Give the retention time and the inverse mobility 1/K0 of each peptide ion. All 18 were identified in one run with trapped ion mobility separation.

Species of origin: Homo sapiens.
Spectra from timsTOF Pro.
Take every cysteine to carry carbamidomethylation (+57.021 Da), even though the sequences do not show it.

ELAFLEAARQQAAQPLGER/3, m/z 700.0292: 81.6 min, 1/K0 0.948
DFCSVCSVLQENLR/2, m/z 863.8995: 76.6 min, 1/K0 1.096
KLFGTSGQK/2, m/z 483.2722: 11.8 min, 1/K0 0.838
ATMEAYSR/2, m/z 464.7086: 19.9 min, 1/K0 0.804
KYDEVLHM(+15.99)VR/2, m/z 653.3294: 28.6 min, 1/K0 0.967
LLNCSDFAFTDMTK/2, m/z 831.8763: 71.8 min, 1/K0 1.097
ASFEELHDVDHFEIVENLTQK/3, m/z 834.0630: 73.7 min, 1/K0 0.986
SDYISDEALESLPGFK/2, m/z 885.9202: 80.8 min, 1/K0 1.100
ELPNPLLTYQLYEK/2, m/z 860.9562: 82.4 min, 1/K0 1.110
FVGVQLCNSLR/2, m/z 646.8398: 56.9 min, 1/K0 0.965
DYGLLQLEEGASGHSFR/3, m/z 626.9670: 68.0 min, 1/K0 0.922
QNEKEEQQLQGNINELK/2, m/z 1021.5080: 39.0 min, 1/K0 1.217
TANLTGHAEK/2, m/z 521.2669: 2.0 min, 1/K0 0.867
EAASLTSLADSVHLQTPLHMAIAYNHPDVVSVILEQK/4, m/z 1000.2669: 96.3 min, 1/K0 1.113
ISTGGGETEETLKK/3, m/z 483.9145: 22.5 min, 1/K0 0.759
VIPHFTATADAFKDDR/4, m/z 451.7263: 48.0 min, 1/K0 0.818
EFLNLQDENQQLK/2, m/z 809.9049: 57.4 min, 1/K0 1.072
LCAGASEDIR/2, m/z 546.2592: 27.9 min, 1/K0 0.872